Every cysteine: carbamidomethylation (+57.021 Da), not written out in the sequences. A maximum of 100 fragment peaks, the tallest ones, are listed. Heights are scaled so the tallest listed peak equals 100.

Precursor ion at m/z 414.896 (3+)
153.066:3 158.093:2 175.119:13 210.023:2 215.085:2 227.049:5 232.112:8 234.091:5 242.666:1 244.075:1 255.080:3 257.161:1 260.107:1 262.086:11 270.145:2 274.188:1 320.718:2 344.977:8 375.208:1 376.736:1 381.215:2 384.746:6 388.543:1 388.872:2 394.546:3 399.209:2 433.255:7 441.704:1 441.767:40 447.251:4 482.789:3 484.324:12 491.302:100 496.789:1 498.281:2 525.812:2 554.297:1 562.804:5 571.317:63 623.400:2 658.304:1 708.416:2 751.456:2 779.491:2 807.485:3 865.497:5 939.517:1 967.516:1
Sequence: TCVNQRPIVR (50%); or TCVNQRPLVR (50%)
I/L variants: identical fragment masses.
Precursor neutral mass: 1241.666 Da
Explained peaks (best match):
158.093	y1-NH3
175.119	y1
232.112	internal CV-CO
234.091	a2
242.666	y4^2
244.075	b2-H2O
257.161	y2-NH3
260.107	internal CV
262.086	b2
274.188	y2
320.718	y5^2
381.215	y9^3
384.746	y6^2
399.209	internal NQR
433.255	y7-NH3^2
441.767	y7^2
482.789	y8-NH3^2
484.324	y4
491.302	y8^2
498.281	internal VNQR
562.804	y9-NH3^2
571.317	y9^2
623.400	y5-NH3
751.456	y6-NH3
865.497	y7-NH3

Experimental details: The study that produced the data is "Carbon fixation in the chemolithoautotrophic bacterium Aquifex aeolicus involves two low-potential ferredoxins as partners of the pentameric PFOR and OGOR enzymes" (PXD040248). Organism(s): Aquifex aeolicus. Sample conditions: strain: VF5; material: cells; medium: SME mineral medium with H2/CO2 and thiosulfate; time: late exponential phase; extract: soluble fraction. The protein sample was treated with trypsin for digestion. Mass spectrometer Q Exactive, fragmentation HCD.